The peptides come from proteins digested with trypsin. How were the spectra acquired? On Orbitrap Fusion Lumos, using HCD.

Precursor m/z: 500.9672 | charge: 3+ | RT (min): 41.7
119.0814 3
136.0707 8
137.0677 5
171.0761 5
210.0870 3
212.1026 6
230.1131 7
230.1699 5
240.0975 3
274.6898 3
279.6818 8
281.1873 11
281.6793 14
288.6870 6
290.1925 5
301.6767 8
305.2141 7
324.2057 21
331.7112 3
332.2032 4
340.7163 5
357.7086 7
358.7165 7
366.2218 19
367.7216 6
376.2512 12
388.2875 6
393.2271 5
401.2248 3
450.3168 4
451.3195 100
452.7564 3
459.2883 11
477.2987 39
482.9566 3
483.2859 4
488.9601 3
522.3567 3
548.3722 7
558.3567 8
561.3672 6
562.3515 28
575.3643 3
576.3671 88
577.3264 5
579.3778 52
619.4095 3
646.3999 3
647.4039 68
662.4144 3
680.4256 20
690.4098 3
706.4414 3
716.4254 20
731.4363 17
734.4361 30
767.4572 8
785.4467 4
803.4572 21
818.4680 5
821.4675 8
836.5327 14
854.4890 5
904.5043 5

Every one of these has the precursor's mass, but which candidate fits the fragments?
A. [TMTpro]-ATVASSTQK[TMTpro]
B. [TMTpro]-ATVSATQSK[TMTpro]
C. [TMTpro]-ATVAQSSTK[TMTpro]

A, [TMTpro]-ATVASSTQK[TMTpro]. Matched b and y ions by option: 13 for A, 6 for B and 6 for C.

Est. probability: 0.99
Peak identities: internal TQ-H2O = 212.1026; internal TQ = 230.1131; y2-NH3++ = 281.6793; y2++ = 290.1925; tag ion = 305.2141; y3-H2O++ = 331.7112; y3-NH3++ = 332.2032; y3++ = 340.7163; b1 = 376.2512; y1 = 451.3195; b2-H2O = 459.2883; b2 = 477.2987; a3 = 548.3722; b3-H2O = 558.3567; y2-H2O = 561.3672; y2-NH3 = 562.3515; b3 = 576.3671; y2 = 579.3778; a4 = 619.4095; b4 = 647.4039; y3-H2O = 662.4144; y3 = 680.4256; a5 = 706.4414; b5-H2O = 716.4254; b5 = 734.4361; y4 = 767.4572; b6-H2O = 803.4572; b6 = 821.4675; y5 = 854.4890; b7-H2O = 904.5043